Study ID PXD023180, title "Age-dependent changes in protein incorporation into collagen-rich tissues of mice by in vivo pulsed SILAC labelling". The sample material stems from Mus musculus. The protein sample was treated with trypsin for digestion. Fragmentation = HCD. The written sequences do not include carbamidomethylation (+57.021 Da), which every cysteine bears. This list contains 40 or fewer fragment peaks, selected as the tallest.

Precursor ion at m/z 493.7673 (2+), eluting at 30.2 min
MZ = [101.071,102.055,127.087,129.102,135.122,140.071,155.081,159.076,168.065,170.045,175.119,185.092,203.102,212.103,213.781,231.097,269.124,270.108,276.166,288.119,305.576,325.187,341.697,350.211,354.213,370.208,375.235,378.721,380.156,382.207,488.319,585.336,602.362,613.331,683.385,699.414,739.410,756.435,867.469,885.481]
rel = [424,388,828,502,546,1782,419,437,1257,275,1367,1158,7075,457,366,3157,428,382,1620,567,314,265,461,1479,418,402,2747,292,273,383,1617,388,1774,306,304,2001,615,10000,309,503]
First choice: TEGPNLVTR, 99%
Mods: none
Chemical formula: C41H71N13O15
Calculated mass: 985.5193 Da
Error: +0.8 ppm
Bond coverage: 8 of 8
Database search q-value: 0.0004
Source protein: Albumin (Alb, P07724)
Taxon: Mus musculus
Neutral mass: 985.520 Da
Stretches of unproven order: none
What each peak is: 175.12 = y1+, 276.17 = y2+, 375.24 = y3+, 488.32 = y4+, 602.36 = y5+, 699.41 = y6+, 350.21 = y6++, 756.44 = y7+, 378.72 = y7++, 885.48 = y8+, 231.10 = b2+, 288.12 = b3+, 585.34 = y5-NH3+, 341.70 = y6-NH3++, 739.41 = y7-NH3+, 370.21 = y7-NH3++, 867.47 = y8-H2O+, 270.11 = b3-H2O+, 203.10 = a2+, 127.09 = int(GP-CO), 155.08 = int(GP), 212.10 = int(PN), 269.12 = int(GPN), 325.19 = int(PNL), 382.21 = int(GPNL), 102.06 = Imm-E